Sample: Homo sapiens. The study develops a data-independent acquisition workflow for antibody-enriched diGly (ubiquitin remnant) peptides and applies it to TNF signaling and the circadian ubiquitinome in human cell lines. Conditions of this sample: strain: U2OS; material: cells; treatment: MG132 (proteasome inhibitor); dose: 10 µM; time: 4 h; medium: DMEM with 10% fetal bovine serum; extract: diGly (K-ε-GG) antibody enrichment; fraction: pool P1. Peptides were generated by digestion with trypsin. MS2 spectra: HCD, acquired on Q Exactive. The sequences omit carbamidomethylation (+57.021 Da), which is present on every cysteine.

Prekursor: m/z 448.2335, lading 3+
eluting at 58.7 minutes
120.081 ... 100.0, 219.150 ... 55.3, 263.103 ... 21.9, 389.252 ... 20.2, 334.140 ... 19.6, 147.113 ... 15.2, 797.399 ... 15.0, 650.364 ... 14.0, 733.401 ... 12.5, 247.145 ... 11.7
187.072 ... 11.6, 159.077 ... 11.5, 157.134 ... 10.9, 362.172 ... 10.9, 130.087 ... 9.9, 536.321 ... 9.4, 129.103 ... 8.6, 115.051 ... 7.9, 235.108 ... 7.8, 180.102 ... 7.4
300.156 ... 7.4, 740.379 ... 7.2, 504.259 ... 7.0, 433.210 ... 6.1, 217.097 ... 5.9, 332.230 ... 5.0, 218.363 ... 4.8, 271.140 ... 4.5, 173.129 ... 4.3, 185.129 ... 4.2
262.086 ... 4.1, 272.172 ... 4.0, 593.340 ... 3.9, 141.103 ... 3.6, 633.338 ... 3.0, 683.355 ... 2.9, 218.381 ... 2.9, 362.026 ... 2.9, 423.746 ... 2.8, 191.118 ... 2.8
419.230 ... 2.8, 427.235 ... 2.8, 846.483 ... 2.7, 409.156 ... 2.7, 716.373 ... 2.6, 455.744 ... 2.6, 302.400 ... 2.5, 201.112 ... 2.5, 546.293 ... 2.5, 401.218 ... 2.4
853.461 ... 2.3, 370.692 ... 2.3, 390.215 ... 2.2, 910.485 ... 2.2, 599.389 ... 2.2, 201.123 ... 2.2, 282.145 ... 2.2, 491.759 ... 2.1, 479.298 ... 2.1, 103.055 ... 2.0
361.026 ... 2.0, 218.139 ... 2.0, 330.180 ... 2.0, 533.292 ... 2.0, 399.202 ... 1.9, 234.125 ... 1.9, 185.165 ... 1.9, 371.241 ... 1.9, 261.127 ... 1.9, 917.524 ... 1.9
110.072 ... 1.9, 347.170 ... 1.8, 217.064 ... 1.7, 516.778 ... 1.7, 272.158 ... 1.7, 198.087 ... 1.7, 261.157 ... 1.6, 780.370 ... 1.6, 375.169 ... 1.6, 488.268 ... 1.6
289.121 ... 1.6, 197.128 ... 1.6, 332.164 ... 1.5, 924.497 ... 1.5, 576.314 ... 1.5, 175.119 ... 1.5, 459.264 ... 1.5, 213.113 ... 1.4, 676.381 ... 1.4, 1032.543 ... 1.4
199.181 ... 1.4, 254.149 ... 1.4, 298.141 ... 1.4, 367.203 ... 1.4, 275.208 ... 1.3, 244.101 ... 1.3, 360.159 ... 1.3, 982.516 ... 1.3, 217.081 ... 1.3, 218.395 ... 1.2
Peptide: VFDAIM(ox)NFK(gg)K (0.99)
Elemental formula: C61H95N15O17S
Monoisotopic mass: 1341.6751 Da
Mass error: +2.6 ppm
Cleavages seen: 8 of 9
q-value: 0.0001
Observed mass: 1341.679 Da
Fragment annotation:
| m/z | ion |
|---|---|
| 120.081 | F immonium |
| 129.103 | y1-H2O |
| 130.087 | y1-NH3 |
| 147.113 | y1 |
| 157.134 | int(AI-CO) |
| 159.077 | int(DA-CO) |
| 185.129 | int(AI) |
| 187.072 | int(DA) |
| 219.150 | a2 |
| 235.108 | int(FD-CO) |
| 247.145 | b2 |
| 261.127 | int(IM(ox)) |
| 262.086 | int(M(ox)N) |
| 263.103 | int(FD) |
| 300.156 | int(DAI) |
| 332.164 | int(AIM(ox)) |
| 334.140 | int(FDA) |
| 362.172 | b3 |
| 367.203 | y5-CH4SO^2 |
| 371.241 | y2-H2O |
| 375.169 | int(IM(ox)N) |
| 389.252 | y2 |
| 390.215 | int(FK(gg)) |
| 399.202 | y5^2 |
| 409.156 | int(M(ox)NF) |
| 423.746 | y6-CH4SO^2 |
| 433.210 | b4 |
| 455.744 | y6^2 |
| 504.259 | int(NFK(gg)) |
| 536.321 | y3 |
| 546.293 | b5 |
| 633.338 | y4-NH3 |
| 650.364 | y4 |
| 733.401 | y5-CH4SO |
| 780.370 | y5-NH3 |
| 797.399 | y5 |
| 846.483 | y6-CH4SO |
| 910.485 | y6 |
| 917.524 | y7-CH4SO |
| 1032.543 | y8-CH4SO |